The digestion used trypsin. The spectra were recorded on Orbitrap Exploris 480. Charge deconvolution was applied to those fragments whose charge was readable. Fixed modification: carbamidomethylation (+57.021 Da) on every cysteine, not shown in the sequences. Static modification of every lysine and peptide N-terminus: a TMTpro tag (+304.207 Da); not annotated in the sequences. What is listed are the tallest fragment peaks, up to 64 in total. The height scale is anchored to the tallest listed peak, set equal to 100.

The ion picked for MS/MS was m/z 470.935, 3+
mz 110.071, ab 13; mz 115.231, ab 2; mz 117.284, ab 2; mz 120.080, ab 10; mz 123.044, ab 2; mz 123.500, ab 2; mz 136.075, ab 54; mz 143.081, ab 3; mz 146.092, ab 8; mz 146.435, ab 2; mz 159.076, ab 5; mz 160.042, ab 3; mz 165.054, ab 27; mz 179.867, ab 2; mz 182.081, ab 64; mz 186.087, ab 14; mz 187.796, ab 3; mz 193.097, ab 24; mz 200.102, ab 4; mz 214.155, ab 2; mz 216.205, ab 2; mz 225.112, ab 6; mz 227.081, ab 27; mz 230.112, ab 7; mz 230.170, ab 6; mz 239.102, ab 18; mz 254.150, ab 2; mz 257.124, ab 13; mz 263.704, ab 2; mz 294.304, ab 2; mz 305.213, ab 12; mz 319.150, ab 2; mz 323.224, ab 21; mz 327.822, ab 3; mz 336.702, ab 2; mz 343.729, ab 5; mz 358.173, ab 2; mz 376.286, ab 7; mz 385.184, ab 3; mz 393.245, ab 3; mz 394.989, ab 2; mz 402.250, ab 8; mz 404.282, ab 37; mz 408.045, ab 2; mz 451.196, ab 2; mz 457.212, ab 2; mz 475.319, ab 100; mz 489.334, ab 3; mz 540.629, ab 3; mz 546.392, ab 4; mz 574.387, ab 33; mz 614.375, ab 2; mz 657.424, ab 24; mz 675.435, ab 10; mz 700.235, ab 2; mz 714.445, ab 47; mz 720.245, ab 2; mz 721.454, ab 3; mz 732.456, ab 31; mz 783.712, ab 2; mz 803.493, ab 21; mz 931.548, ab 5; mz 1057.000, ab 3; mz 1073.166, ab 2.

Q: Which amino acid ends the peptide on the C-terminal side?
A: The residue is tyrosine (Y).

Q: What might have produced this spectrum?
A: VAVTGAAGQIGY (high)

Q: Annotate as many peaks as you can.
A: immonium Y 136.075, internal AA 143.081, internal TG 159.076, y1 182.081, internal GQ 186.087, internal GAA 200.102, internal TGA 230.112, y2 239.102, internal AGQ 257.124, whole tag 305.213, a1 376.286, b1 404.282, b2 475.319, a3 546.392, b3 574.387, b4-H2O 657.424, b4 675.435, b5-H2O 714.445, b5 732.456, b6 803.493, b8 931.548